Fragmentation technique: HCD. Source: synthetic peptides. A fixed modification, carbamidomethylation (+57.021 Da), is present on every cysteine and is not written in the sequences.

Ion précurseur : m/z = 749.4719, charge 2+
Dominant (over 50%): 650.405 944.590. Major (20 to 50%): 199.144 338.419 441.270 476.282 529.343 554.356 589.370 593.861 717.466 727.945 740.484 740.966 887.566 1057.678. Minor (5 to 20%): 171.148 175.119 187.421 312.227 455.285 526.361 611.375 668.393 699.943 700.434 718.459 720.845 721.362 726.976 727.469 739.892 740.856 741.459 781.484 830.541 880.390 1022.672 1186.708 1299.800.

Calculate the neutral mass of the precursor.
M = (m/z − 1.00728) × 2 = 1496.929 Da.

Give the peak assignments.
175.119 (y1), 476.282 (y4), 589.370 (y5), 717.466 (y6), 830.541 (y7), 887.566 (y8), 944.590 (y9), 1057.678 (y10), 529.343 (y10^2), 1186.708 (y11), 593.861 (y11^2), 1299.800 (y12), 650.405 (y12^2), 699.943 (y13^2), 199.144 (b2), 312.227 (b3), 441.270 (b4), 554.356 (b5), 611.375 (b6), 668.393 (b7), 781.484 (b8), 455.285 (b9^2), 1022.672 (b10), 700.434 (y6-NH3), 171.148 (a2), 526.361 (a5), 740.966 (prec-NH3^2)

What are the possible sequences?
VVLELGGLKISTLR (99%)

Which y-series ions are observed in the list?
y1, y4, y5, y6, y7, y8, y9, y10, y11, y12 and y13.

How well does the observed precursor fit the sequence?
The error is +0.2 ppm, given a calculated m/z of 749.4718.

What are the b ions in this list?
b2, b3, b4, b5, b6, b7, b8, b9 and b10.

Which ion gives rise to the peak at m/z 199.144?
The ion observed at m/z 199.144 is b2. It represents the first 2 residues (VV), charge 1+.